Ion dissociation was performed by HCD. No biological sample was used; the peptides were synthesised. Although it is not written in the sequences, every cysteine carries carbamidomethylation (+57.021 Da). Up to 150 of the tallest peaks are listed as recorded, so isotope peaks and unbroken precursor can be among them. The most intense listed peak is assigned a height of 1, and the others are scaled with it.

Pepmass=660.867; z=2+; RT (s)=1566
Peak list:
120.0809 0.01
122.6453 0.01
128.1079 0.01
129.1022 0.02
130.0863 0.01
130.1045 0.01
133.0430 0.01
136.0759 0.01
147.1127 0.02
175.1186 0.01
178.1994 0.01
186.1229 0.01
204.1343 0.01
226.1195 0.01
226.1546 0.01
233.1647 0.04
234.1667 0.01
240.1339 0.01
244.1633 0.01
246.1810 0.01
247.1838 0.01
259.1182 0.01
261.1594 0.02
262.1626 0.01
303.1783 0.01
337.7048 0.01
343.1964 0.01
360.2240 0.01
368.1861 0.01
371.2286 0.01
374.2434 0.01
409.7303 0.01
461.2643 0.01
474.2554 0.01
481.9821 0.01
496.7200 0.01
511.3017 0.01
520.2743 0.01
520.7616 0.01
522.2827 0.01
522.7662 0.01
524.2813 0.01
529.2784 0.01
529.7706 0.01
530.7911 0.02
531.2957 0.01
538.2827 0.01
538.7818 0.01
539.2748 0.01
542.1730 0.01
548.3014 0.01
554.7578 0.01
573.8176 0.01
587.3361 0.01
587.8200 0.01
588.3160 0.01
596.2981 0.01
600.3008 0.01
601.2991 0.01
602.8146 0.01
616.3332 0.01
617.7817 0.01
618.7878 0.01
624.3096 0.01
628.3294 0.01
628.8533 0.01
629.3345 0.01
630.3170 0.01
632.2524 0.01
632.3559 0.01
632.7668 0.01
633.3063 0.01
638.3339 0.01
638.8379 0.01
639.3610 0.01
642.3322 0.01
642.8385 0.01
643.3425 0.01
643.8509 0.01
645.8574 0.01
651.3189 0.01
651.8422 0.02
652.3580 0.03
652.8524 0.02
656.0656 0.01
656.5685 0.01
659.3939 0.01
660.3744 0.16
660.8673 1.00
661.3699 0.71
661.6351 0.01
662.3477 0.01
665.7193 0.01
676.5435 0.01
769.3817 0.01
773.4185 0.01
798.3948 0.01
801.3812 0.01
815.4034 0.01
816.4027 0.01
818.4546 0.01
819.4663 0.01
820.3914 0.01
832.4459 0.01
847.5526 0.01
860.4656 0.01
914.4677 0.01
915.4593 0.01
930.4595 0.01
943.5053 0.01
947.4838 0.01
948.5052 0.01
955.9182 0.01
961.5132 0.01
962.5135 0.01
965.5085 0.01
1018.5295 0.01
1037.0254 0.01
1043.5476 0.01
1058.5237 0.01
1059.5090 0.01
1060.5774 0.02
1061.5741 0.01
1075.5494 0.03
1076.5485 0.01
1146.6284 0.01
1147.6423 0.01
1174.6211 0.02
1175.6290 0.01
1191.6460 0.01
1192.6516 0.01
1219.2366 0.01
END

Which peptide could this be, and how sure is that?
FILERNSTNVK (high, 99%)

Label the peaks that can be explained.
147.1127 = y(1) | 246.1810 = y(2) | 360.2240 = y(3) | 461.2643 = y(4) | 548.3014 = y(5) | 818.4546 = y(7) | 409.7303 = y(7)^2 | 947.4838 = y(8) | 474.2554 = y(8)^2 | 1060.5774 = y(9) | 530.7911 = y(9)^2 | 587.3361 = y(10)^2 | 261.1594 = b(2) | 374.2434 = b(3) | 773.4185 = b(6) | 860.4656 = b(7) | 961.5132 = b(8) | 1075.5494 = b(9) | 538.2827 = b(9)^2 | 1174.6211 = b(10) | 587.8200 = b(10)^2 | 129.1022 = y(1)-H2O | 130.0863 = y(1)-NH3 | 343.1964 = y(3)-NH3 | 930.4595 = y(8)-NH3 | 1043.5476 = y(9)-NH3 | 522.2827 = y(9)-NH3^2 | 943.5053 = b(8)-H2O | 1058.5237 = b(9)-NH3 | 529.2784 = b(9)-H2O^2 | 529.7706 = b(9)-NH3^2 | 233.1647 = a(2) | 1146.6284 = a(10) | 652.3580 = prec-NH3^2 | 660.8673 = prec^2 | 120.0809 = imm. F | 130.1045 = y(1)-H2O+i | 234.1667 = a(2)+i | 247.1838 = y(2)+i | 262.1626 = b(2)+i | 531.2957 = y(9)^2+i | 538.7818 = b(9)^2+i | 588.3160 = b(10)^2+i | 661.3699 = prec^2+i | 962.5135 = b(8)+i | 1061.5741 = y(9)+i | 1076.5485 = b(9)+i | 1175.6290 = b(10)+i

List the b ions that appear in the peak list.
b2, b3, b6, b7, b8, b9 and b10.